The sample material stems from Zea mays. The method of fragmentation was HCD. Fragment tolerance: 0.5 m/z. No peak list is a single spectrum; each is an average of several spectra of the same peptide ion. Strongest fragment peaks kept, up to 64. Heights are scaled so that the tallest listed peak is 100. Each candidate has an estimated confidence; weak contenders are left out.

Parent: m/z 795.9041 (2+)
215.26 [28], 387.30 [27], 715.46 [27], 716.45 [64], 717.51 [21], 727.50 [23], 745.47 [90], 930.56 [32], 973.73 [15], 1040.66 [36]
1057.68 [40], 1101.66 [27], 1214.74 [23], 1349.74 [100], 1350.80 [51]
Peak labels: 745.47 y7; 1057.68 y10 +QAI; 1349.74 y12 +YE; 727.50 y7-H2O; 1040.66 y10-NH3; 387.30 b3-H2O; 715.46 b6-H2O; 716.45 b6-NH3; 1101.66 b10-H2O; 1214.74 b11-H2O; 717.51 b6-NH3 iso1; 1350.80 y12 iso1
Candidate sequences:
1) QIYEQAIESGLPDK [60%]